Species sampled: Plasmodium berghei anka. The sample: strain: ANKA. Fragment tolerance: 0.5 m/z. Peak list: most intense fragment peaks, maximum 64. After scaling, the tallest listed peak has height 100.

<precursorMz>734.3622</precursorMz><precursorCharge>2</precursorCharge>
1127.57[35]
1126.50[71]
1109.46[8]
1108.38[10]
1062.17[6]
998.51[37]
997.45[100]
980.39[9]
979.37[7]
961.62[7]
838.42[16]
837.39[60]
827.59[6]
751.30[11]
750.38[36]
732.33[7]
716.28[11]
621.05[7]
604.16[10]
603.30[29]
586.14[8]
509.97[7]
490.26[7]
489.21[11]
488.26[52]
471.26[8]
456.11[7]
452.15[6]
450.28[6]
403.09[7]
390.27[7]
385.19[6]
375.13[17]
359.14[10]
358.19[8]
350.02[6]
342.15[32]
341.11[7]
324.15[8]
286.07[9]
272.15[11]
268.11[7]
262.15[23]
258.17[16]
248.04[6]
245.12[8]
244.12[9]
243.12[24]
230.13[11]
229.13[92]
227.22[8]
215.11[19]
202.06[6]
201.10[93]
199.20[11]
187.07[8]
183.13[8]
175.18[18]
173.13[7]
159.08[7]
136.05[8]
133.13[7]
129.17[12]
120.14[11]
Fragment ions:
175.18 → y(1)
262.15 → y(2)
375.13 → y(3)
488.26 → y(4)
603.30 → y(5)
750.38 → y(6)
837.39 → y(7)
997.45 → y(8)
1126.50 → y(9)
229.13 → b(2)
342.15 → b(3)
980.39 → b(8)
358.19 → y(3)-NH3
732.33 → y(6)-H2O
979.37 → y(8)-H2O
324.15 → b(3)-H2O
201.10 → a(2)
120.14 → Imm-F
489.21 → y(4) 13C
604.16 → y(5) 13C
751.30 → y(6) 13C
838.42 → y(7) 13C
998.51 → y(8) 13C
1127.57 → y(9) 13C
Candidate sequences:
1) DLIEC(cam)SFDLLSR 99%
Precursor mass error: +1.6 ppm; Share of listed intensity explained: 69%; Cleavages seen: 10 of 11; Precursor neutral mass: 1466.710 Da